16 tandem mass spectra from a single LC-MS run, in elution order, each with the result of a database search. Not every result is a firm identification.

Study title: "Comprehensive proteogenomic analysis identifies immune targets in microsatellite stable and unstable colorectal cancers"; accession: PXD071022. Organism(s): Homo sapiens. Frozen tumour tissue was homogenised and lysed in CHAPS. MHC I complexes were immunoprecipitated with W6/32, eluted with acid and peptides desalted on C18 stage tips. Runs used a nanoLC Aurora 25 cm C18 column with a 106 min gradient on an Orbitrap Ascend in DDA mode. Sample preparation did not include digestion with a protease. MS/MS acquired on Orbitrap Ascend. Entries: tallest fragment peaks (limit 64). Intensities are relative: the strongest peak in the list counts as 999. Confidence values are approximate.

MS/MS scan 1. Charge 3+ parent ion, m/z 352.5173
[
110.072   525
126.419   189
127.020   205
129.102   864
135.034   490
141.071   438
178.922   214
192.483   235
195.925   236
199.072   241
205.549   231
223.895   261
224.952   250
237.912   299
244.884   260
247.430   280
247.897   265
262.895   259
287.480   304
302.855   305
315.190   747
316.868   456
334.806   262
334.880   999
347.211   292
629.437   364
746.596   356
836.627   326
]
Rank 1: no peptide assigned

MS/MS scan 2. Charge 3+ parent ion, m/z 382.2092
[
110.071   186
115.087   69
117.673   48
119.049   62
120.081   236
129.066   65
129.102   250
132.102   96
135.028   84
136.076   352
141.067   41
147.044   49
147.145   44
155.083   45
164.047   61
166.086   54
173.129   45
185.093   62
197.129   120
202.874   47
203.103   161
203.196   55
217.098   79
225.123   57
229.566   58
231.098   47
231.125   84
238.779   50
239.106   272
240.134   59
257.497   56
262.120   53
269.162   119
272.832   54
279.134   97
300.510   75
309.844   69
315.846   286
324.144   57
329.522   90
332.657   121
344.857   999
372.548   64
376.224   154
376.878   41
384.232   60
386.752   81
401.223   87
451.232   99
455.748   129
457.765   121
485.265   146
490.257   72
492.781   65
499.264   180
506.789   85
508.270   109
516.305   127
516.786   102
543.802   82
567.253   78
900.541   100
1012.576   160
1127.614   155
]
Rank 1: none found

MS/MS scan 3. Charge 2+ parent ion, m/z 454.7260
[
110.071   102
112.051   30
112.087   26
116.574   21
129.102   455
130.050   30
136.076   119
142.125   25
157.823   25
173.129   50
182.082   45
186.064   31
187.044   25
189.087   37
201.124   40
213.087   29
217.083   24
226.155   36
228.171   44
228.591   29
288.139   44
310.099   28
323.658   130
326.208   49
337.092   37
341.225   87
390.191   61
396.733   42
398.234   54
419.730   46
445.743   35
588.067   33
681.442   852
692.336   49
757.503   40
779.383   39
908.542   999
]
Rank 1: unidentified

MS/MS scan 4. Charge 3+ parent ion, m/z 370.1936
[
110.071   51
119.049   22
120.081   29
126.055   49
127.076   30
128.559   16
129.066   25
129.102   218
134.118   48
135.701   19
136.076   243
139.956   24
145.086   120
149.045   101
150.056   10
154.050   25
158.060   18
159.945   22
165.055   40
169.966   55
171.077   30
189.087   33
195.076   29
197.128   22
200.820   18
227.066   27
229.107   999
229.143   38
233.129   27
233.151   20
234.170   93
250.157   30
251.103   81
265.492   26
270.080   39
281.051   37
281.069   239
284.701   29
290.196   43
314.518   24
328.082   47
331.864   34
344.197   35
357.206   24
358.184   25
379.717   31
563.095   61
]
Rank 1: not identified

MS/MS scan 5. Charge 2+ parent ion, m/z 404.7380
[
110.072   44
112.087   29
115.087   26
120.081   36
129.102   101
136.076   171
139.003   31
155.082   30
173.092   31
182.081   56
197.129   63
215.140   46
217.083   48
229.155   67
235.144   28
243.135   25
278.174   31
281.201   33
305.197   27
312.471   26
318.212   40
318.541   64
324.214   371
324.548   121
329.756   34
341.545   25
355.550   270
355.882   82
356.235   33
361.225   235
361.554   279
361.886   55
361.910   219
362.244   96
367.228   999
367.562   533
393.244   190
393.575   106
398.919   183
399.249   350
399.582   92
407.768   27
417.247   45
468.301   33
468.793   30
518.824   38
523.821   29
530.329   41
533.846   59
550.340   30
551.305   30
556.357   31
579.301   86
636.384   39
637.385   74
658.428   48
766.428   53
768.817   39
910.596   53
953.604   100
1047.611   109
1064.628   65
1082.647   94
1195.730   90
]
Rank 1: no peptide assigned

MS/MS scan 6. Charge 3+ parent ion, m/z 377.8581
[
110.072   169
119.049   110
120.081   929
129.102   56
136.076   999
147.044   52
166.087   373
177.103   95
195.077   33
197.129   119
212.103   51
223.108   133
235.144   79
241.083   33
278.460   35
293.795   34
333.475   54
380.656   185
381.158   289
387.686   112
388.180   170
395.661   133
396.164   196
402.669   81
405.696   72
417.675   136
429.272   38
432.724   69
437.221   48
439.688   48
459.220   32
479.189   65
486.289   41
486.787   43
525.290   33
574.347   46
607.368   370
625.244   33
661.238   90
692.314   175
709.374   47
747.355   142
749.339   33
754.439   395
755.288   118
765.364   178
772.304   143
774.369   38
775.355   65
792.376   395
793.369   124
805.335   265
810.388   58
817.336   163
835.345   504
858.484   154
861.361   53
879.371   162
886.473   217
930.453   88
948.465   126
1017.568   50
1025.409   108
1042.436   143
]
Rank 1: none found

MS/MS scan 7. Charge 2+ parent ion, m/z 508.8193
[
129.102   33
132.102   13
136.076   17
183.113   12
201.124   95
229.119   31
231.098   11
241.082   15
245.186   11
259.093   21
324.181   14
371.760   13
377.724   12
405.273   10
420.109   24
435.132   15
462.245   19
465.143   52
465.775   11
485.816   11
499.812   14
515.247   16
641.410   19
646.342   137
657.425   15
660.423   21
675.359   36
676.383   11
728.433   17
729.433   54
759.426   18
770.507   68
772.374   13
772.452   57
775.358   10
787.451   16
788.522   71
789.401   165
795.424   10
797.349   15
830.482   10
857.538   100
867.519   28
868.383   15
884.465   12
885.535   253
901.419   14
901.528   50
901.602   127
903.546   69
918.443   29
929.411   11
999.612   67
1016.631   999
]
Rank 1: DLKRKMIL
Confidence in the match: near certain
Alternative assignments: n/a
Mods: none | Molecular formula: C45H85N13O11S | Calculated monoisotopic mass: 1015.6212 Da | Mass error: +2.8 ppm | Intensity explained: 61% | Bond coverage: 6 of 7 | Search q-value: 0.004 | Order taken from the database: R4-K5
Ion assignments: y1 (132.102), a2 (201.124), b2 (229.119), y2 (245.186), b6-H2O 2+ (377.724), precursor-H2O 2+ (499.812), b5 (641.410), y5 (660.423), b6 (772.452), y6 (788.522), a7 (857.538), b7-H2O (867.519), b7 (885.535), y7 (901.602), precursor (1016.631)
Likely interfering peptide: VENGGVTRW, 2+, precursor 509.26. Ions: y3 (462.245), y6 (675.359), y7 (789.401), y8 (918.443)

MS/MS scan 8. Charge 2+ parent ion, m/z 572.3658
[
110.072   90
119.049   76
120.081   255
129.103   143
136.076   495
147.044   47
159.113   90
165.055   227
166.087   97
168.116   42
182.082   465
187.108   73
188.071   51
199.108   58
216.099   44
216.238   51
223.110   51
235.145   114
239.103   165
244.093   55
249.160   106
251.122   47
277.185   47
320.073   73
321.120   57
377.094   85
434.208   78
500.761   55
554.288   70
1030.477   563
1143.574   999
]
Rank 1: unknown

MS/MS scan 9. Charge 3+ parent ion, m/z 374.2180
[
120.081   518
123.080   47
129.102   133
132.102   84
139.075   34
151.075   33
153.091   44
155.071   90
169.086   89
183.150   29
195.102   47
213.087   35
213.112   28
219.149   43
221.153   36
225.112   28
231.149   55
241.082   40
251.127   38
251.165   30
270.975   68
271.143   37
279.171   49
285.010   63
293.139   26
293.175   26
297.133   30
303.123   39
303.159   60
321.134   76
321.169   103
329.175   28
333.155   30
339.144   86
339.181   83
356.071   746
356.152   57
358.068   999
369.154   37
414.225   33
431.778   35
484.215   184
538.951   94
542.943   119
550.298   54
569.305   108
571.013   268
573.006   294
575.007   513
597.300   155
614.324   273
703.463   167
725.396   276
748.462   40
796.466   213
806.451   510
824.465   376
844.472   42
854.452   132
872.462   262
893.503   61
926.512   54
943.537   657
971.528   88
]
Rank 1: no peptide assigned

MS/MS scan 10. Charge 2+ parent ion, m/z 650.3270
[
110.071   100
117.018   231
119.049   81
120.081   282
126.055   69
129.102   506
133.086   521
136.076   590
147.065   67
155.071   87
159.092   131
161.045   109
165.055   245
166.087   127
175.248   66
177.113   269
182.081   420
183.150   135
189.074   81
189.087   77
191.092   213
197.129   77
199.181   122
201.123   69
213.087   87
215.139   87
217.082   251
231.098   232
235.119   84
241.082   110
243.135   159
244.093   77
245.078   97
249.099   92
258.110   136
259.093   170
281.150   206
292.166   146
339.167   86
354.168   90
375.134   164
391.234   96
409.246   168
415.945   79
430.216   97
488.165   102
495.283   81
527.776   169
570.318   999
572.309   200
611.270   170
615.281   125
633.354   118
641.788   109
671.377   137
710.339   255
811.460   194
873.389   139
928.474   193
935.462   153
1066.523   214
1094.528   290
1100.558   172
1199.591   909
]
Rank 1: EELEQVYKVY
Confidence in the match: near certain
Alternative assignments: n/a
Mods: none | Molecular formula: C60H90N12O20 | Calculated monoisotopic mass: 1298.6394 Da | Mass error: +0.0 ppm | Intensity explained: 26% | Bond coverage: 7 of 9 | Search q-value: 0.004 | Order taken from the database: E4-Q5
Ion assignments: Imm-Y (136.076), y1 (182.081), a2 (231.098), b2-H2O (241.082), b2 (259.093), y2 (281.150), b3-H2O (354.168), y3-H2O (391.234), y3 (409.246), y4 (572.309), b5-H2O (611.270), y5 (671.377), b6-H2O (710.339), y7 (928.474), b9-H2O (1100.558)

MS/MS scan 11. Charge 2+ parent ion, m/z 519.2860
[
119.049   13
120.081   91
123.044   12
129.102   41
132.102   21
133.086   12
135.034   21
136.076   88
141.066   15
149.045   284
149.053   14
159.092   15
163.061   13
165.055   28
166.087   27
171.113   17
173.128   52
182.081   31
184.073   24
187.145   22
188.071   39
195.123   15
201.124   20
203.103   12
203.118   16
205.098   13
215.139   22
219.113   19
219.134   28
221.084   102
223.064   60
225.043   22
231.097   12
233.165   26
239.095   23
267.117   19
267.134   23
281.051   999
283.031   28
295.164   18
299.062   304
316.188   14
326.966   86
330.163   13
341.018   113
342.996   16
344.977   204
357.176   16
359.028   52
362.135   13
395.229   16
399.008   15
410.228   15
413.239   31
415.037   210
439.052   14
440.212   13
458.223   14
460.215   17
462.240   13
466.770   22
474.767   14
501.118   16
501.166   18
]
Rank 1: unidentified

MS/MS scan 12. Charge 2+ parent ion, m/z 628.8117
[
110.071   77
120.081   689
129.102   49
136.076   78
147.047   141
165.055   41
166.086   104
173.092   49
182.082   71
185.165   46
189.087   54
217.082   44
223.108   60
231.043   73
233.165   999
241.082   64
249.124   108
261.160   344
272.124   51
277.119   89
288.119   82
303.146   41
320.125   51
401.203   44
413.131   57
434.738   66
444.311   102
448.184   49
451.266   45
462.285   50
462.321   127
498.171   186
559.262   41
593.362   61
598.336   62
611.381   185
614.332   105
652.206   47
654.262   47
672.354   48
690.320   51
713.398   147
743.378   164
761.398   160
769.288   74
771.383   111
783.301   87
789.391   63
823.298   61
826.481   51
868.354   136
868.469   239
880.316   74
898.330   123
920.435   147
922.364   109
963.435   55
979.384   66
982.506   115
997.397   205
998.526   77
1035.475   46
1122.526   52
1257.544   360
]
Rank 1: EEGDIVYRLY
Confidence in the match: very likely
Alternative assignments: n/a
Mods: none | Molecular formula: C57H85N13O19 | Calculated monoisotopic mass: 1255.6085 Da | Mass error: +0.3 ppm | Intensity explained: 10% | Bond coverage: 6 of 9 | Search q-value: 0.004 | Order taken from the database: G3-D4, R8-L9
Ion assignments: Imm-Y (136.076), y1 (182.082), b2-H2O (241.082), a3 (288.119), b4-H2O (413.131), y3 (451.266), y4 (614.332), y5 (713.398), y6 (826.481), y8 (998.526)

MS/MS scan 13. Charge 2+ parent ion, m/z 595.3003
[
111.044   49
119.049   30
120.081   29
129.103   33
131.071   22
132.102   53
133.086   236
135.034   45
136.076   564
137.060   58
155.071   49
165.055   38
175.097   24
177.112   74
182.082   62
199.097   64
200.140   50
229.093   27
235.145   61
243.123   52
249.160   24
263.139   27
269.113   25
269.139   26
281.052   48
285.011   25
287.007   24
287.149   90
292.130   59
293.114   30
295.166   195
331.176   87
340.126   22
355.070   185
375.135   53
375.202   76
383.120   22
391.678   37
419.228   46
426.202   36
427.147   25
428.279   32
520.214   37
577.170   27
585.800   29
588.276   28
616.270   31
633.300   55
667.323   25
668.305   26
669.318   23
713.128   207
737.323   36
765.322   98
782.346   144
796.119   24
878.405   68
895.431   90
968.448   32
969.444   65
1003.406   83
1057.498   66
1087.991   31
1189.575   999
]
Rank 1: YVYQNNIYL
Confidence in the match: very likely
Alternative assignments: n/a
Mods: none | Molecular formula: C57H80N12O16 | Calculated monoisotopic mass: 1188.5815 Da | Mass error: +3.8 ppm | Intensity explained: 28% | Bond coverage: 6 of 8 | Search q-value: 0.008 | Order taken from the database: Y1-V2, Q4-N5
Ion assignments: y1 (132.102), Imm-Y (136.076), a2 (235.145), b2 (263.139), y2 (295.166), b3 (426.202), int(YQNN) (520.214), b5 (668.305), b6-NH3 (765.322), b6 (782.346), b7-NH3 (878.405), b7 (895.431)

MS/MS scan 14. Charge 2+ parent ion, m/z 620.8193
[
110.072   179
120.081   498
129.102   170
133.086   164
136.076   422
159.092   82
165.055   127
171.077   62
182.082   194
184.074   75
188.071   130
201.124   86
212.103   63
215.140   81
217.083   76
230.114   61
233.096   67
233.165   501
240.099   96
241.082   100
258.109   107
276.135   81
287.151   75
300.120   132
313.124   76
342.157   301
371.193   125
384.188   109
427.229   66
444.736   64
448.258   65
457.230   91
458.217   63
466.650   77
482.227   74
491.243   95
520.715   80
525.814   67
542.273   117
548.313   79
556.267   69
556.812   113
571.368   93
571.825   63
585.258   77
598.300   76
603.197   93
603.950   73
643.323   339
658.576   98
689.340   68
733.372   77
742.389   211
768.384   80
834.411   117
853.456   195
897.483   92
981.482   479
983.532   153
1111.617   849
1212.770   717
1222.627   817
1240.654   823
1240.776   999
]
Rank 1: QEIQVTSIHW
Confidence in the match: near certain
Alternative assignments: n/a
Mods: none | Molecular formula: C56H85N15O17 | Calculated monoisotopic mass: 1239.6248 Da | Mass error: -0.6 ppm | Intensity explained: 17% | Bond coverage: 6 of 9 | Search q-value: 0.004 | Order taken from the database: Q1-E2, S7-I8, H9-W10
Ion assignments: Imm-H (110.072), Imm-W (159.092), a2 (230.114), b2-H2O (240.099), b2-NH3 (241.082), b2 (258.109), y2 (342.157), b3 (371.193), b4-NH3 (482.227), y4 (542.273), y5 (643.323), y6 (742.389), b7-H2O (768.384), y8 (983.532)

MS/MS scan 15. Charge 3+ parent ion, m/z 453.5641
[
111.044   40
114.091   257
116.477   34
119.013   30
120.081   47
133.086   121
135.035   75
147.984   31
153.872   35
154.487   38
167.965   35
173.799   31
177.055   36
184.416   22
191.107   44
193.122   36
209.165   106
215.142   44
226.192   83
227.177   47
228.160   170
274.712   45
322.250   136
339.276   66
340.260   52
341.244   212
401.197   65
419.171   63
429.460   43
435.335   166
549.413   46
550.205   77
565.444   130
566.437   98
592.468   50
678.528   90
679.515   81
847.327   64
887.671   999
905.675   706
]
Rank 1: unassigned

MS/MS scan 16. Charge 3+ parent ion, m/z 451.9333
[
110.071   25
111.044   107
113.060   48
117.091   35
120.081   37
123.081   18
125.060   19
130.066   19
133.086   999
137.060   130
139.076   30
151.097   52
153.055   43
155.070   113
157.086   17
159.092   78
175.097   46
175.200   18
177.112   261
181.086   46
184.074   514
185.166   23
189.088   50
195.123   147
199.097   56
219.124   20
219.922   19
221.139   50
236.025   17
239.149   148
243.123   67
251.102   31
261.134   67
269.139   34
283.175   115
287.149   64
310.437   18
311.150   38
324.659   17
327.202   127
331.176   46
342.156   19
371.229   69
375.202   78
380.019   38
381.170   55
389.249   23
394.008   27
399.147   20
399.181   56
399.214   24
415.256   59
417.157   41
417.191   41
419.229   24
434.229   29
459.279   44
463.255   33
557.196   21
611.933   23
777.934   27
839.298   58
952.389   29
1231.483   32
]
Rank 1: none found